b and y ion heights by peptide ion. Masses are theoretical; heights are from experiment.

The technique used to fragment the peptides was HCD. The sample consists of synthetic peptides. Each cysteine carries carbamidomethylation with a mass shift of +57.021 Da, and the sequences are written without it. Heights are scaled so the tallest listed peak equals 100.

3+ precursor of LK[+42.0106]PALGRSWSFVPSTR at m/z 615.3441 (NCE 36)
add_peak(175.119, 4) = y1 / add_peak(284.197, 8) = b2 / add_peak(460.251, 9) = y4 /
add_peak(559.320, 1) = y5 / add_peak(640.331, 2) = y11 2+ / add_peak(696.873, 5) = y12 2+ /
add_peak(706.388, 1) = y6 / add_peak(732.391, 8) = y13 2+ / add_peak(780.918, 100) = y14 2+ /
add_peak(793.420, 2) = y7 / add_peak(865.970, 2) = y15 2+ / add_peak(979.500, 2) = y8 /
add_peak(1066.532, 4) = y9

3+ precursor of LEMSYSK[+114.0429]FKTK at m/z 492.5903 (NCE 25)
add_peak(147.113, 2) = y1 / add_peak(243.134, 28) = b2 / add_peak(248.160, 4) = y2 /
add_peak(374.174, 1) = b3 / add_peak(376.255, 1) = y3 / add_peak(426.751, 1) = y6 2+ /
add_peak(508.282, 7) = y7 2+ / add_peak(523.324, 3) = y4 / add_peak(551.798, 23) = y8 2+ /
add_peak(617.318, 100) = y9 2+ / add_peak(681.840, 43) = y10 2+ / add_peak(765.462, 2) = y5 /
add_peak(852.494, 4) = y6 / add_peak(1015.557, 2) = y7 / add_peak(1102.589, 3) = y8

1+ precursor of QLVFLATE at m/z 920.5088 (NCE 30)
add_peak(148.060, 8) = y1 / add_peak(242.150, 100) = b2 / add_peak(249.108, 33) = y2 /
add_peak(320.145, 16) = y3 / add_peak(341.218, 78) = b3 / add_peak(433.229, 14) = y4 /
add_peak(488.287, 84) = b4 / add_peak(580.298, 10) = y5 / add_peak(601.371, 34) = b5 /
add_peak(672.408, 14) = b6 / add_peak(773.456, 4) = b7

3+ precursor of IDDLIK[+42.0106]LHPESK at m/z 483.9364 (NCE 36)
add_peak(147.113, 7) = y1 / add_peak(229.118, 29) = b2 / add_peak(234.145, 38) = y2 /
add_peak(344.145, 44) = b3 / add_peak(363.187, 7) = y3 / add_peak(440.748, 10) = y7 2+ /
add_peak(457.229, 8) = b4 / add_peak(460.240, 100) = y4 / add_peak(497.290, 12) = y8 2+ /
add_peak(553.832, 3) = y9 2+ / add_peak(597.299, 29) = y5 / add_peak(710.383, 26) = y6 /
add_peak(740.419, 2) = b6 / add_peak(880.489, 62) = y7 / add_peak(993.573, 26) = y8 /
add_peak(1106.657, 2) = y9

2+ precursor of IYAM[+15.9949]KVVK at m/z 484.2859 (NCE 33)
add_peak(147.113, 28) = y1 / add_peak(246.181, 11) = y2 / add_peak(277.155, 24) = b2 /
add_peak(345.250, 8) = y3 / add_peak(346.212, 8) = y6 2+ / add_peak(348.192, 5) = b3 /
add_peak(427.744, 42) = y7 2+ / add_peak(473.345, 13) = y4 / add_peak(495.227, 2) = b4 /
add_peak(620.380, 16) = y5 / add_peak(623.322, 2) = b5 / add_peak(691.417, 100) = y6 /
add_peak(722.391, 7) = b6 / add_peak(821.459, 6) = b7 / add_peak(854.480, 57) = y7

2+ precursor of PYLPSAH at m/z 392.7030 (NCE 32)
add_peak(156.077, 90) = y1 / add_peak(227.114, 33) = y2 / add_peak(261.123, 58) = b2 /
add_peak(314.146, 17) = y3 / add_peak(374.207, 7) = b3 / add_peak(411.199, 100) = y4 /
add_peak(524.283, 25) = y5 / add_peak(687.346, 8) = y6

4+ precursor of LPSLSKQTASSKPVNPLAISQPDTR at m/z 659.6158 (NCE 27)
add_peak(175.119, 1) = y1 / add_peak(211.144, 12) = b2 / add_peak(244.627, 12) = y4 2+ /
add_peak(276.167, 45) = y2 / add_peak(298.176, 4) = b3 / add_peak(308.656, 1) = y5 2+ /
add_peak(352.172, 4) = y6 2+ / add_peak(391.194, 3) = y3 / add_peak(408.714, 7) = y7 2+ /
add_peak(411.260, 3) = b4 / add_peak(428.250, 2) = b8 2+ / add_peak(444.233, 3) = y8 2+ /
add_peak(463.769, 7) = b9 2+ / add_peak(488.246, 98) = y4 / add_peak(498.292, 3) = b5 /
add_peak(507.285, 1) = b10 2+ / add_peak(513.623, 12) = b15 3+ / add_peak(545.974, 100) = b16 3+ /
add_peak(549.301, 9) = y10 2+ / add_peak(570.644, 1) = y16 3+ / add_peak(583.668, 23) = b17 3+ /
add_peak(607.347, 62) = b18 3+ / add_peak(614.848, 3) = b12 2+ / add_peak(616.305, 31) = y5 /
add_peak(626.387, 3) = b6 / add_peak(645.042, 3) = b19 3+ / add_peak(655.857, 2) = y12 2+ /
add_peak(674.053, 7) = b20 3+ / add_peak(703.337, 99) = y6 / add_peak(712.909, 4) = b14 2+ /
add_peak(713.390, 8) = y20 3+ / add_peak(742.401, 2) = y21 3+ / add_peak(754.446, 1) = b7 /
add_peak(769.930, 79) = b15 2+ / add_peak(809.106, 6) = y23 3+ / add_peak(816.421, 50) = y7 /
add_peak(841.457, 5) = y24 3+ / add_peak(855.493, 3) = b8 / add_peak(874.999, 17) = b17 2+ /
add_peak(887.458, 95) = y8 / add_peak(910.517, 73) = b18 2+ / add_peak(926.531, 4) = b9 /
add_peak(967.060, 9) = b19 2+ / add_peak(1000.542, 3) = y9 / add_peak(1010.576, 2) = b20 2+ /
add_peak(1013.563, 2) = b10 / add_peak(1074.605, 2) = b21 2+ / add_peak(1097.595, 2) = y10 /
add_peak(1100.595, 2) = b11 / add_peak(1228.690, 1) = b12

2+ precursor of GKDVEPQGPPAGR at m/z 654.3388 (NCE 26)
add_peak(175.119, 1) = y1 / add_peak(186.124, 14) = b2 / add_peak(232.140, 2) = y2 /
add_peak(301.151, 12) = b3 / add_peak(390.212, 3) = y8 2+ / add_peak(400.219, 16) = b4 /
add_peak(497.283, 11) = y5 / add_peak(529.262, 44) = b5 / add_peak(554.305, 12) = y6 /
add_peak(625.828, 2) = y12 2+ / add_peak(626.314, 2) = b6 / add_peak(682.363, 3) = y7 /
add_peak(754.373, 6) = b7 / add_peak(779.416, 100) = y8 / add_peak(811.394, 6) = b8 /
add_peak(908.458, 26) = y9 / add_peak(1007.527, 11) = y10 / add_peak(1076.537, 1) = b11 /
add_peak(1122.554, 17) = y11

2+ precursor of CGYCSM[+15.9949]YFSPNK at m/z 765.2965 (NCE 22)
add_peak(147.113, 8) = y1 / add_peak(218.059, 30) = b2 / add_peak(261.156, 8) = y2 /
add_peak(358.208, 100) = y3 / add_peak(381.123, 65) = b3 / add_peak(445.241, 97) = y4 /
add_peak(541.153, 25) = b4 / add_peak(575.239, 7) = y9 2+ / add_peak(592.309, 28) = y5 /
add_peak(628.185, 3) = b5 / add_peak(656.770, 32) = y10 2+ / add_peak(755.372, 27) = y6 /
add_peak(775.221, 8) = b6 / add_peak(902.408, 18) = y7 / add_peak(938.284, 12) = b7 /
add_peak(989.440, 57) = y8 / add_peak(1085.353, 34) = b8 / add_peak(1149.470, 82) = y9 /
add_peak(1172.385, 43) = b9 / add_peak(1312.534, 25) = y10 / add_peak(1369.555, 8) = y11 /
add_peak(1383.480, 3) = b11

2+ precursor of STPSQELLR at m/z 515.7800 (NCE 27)
add_peak(175.119, 1) = y1 / add_peak(189.087, 9) = b2 / add_peak(401.287, 1) = y3 /
add_peak(421.740, 100) = y7 2+ / add_peak(472.264, 1) = y8 2+ / add_peak(530.330, 2) = y4 /
add_peak(658.388, 5) = y5 / add_peak(745.420, 7) = y6 / add_peak(842.473, 27) = y7

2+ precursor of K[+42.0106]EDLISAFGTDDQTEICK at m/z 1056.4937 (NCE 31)
add_peak(147.113, 2) = y1 / add_peak(300.155, 26) = b2 / add_peak(307.143, 24) = y2 /
add_peak(415.182, 100) = b3 / add_peak(420.228, 9) = y3 / add_peak(528.266, 38) = b4 /
add_peak(549.270, 7) = y4 / add_peak(555.243, 2) = y9 2+ / add_peak(641.350, 4) = b5 /
add_peak(650.318, 14) = y5 / add_peak(778.376, 10) = y6 / add_peak(799.420, 2) = b7 /
add_peak(893.403, 12) = y7 / add_peak(1008.430, 10) = y8 / add_peak(1109.478, 9) = y9 /
add_peak(1166.499, 41) = y10 / add_peak(1313.568, 28) = y11 / add_peak(1384.605, 15) = y12 /
add_peak(1471.637, 45) = y13 / add_peak(1584.721, 10) = y14